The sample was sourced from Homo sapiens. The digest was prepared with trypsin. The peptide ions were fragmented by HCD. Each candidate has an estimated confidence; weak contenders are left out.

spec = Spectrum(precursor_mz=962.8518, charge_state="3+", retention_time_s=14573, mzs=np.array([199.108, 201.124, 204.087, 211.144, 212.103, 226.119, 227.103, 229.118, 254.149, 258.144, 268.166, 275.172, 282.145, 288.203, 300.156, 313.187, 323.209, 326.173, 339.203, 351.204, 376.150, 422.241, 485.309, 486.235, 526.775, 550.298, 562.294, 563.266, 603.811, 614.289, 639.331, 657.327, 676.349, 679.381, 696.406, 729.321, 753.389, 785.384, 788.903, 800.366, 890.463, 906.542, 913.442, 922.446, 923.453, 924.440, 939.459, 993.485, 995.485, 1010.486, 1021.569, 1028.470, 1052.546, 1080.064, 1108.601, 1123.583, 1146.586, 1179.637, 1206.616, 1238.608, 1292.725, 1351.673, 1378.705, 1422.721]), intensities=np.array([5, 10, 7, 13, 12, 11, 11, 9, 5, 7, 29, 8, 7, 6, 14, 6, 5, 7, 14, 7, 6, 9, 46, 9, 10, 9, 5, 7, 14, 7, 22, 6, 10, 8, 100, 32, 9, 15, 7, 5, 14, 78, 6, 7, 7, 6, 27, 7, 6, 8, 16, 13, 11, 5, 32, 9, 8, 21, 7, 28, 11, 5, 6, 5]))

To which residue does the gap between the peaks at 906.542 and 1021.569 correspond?
Gap 115.027: aspartate (D), residue mass 115.027.

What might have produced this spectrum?
EVAPPYQGADPILATALASDPIPNPLQK
ID confidence: 99%
Not ruled out: -

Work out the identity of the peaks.
  201.124 a(2)
  211.144 int. PI
  212.103 int. PN
  229.118 b(2)
  258.144 y(2)-NH3
  268.166 int. VAP
  275.172 y(2)
  282.145 b(3)-H2O
  300.156 b(3)
  326.173 int. DPI
  339.203 int. PLQ
  422.241 int. PIPN
  485.309 y(4)
  486.235 int. PPYQ
  550.298 int. PNPLQ
  657.327 b(6)
  679.381 y(6)-NH3
  696.406 y(6)
  785.384 b(7)
  906.542 y(8)
  913.442 b(9)
  1021.569 y(9)
  1028.470 b(10)
  1108.601 y(10)
  1179.637 y(11)
  1238.608 b(12)
  1292.725 y(12)
  1422.721 b(14)